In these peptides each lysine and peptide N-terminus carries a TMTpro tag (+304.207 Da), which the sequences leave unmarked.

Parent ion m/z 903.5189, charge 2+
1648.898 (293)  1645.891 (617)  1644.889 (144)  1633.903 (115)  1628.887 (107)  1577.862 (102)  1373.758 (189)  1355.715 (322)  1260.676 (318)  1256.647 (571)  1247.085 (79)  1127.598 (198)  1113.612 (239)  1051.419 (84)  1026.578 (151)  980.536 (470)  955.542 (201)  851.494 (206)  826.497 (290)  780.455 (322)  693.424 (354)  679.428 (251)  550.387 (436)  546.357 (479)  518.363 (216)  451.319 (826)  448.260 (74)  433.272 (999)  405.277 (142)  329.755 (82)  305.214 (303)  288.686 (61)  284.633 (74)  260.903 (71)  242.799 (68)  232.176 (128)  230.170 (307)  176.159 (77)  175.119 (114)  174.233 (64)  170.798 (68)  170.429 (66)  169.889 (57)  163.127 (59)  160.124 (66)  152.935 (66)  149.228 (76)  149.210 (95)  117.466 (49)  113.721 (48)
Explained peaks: 305.214 = cleaved tag, 405.277 = a1+, 433.272 = b1+, 451.319 = y1+, 518.363 = a2+, 546.357 = b2+, 550.387 = y2+, 679.428 = y3+, 693.424 = b3+, 780.455 = b4+, 826.497 = y4+, 851.494 = b5+, 955.542 = y5+, 980.536 = b6+, 1026.578 = y6+, 1113.612 = y7+, 1127.598 = b7+, 1256.647 = b8+, 1260.676 = y8+, 1355.715 = b9+, 1373.758 = y9+
Interpretation: QIFSAEFEVK [near certain, 99%]
Formula: C72[13C]14H134N14[15N]4O23
Error: +0.7 ppm
Intensity explained: 69%
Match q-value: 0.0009
Protein: Complement C3 (C3, P01027)
Residues: 217-226
Organism: Mus musculus
Observed mass: 1805.023 Da
Order not shown by the fragments: none

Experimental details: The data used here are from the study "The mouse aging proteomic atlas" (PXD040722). The analysed material came from Mus musculus. Tissue pulverised in liquid nitrogen; whole-tissue lysate in Laemmli buffer or low-soluble fraction after SDS/water washes; S-Trap trypsin digestion, TMT16plex labelling, high-pH RP fractionation; nano-LC C18 on Orbitrap Fusion Lumos, positive DDA. Conditions of this sample: strain: C57BL/6J; genotype: wild type; mixed in run: ages 6, 15, 24 and 30 months. The protein sample was treated with trypsin for digestion. The data come from Orbitrap Fusion Lumos.